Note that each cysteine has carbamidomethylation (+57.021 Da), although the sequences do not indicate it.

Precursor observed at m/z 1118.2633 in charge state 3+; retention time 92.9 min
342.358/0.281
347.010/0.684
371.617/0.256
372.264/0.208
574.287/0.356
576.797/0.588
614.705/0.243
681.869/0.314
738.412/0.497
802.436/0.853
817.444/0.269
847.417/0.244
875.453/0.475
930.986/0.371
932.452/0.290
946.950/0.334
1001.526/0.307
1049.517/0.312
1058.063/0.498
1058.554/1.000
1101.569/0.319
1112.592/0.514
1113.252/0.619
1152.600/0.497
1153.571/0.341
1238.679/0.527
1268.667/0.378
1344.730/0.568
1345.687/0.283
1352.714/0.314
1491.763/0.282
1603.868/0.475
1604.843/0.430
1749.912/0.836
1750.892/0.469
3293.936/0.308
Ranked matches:
* GPLRQTFTHNPLLQPGKDNPPNIPSSSSKPK 0.90
Formula: C148H238N44O45 | Calculated monoisotopic mass: 3351.7688 Da | Precursor error: -0.2 ppm | Matched intensity: 57% | Cleavages seen: 8 of 30 | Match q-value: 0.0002 | Protein's organism: Homo sapiens
Annotation:
y3	372.264
internal-PSSSSK	574.287
b10^2	576.797
b12^2	681.869
b13^2	738.412
b14^2	802.436
y8	817.444
y17^2	875.453
y18-NH3^2	930.986
b19^2	1058.063
precursor-NH3^3	1112.592
b10	1152.600
y12	1238.679
b23^2	1268.667
b12-H2O	1344.730
b12-NH3	1345.687
y13	1352.714
b14	1603.868
y17	1749.912

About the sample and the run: Organisms in this study: Homo sapiens and Mus musculus. For digestion, trypsin was used. Acquisition instrument: Q Exactive.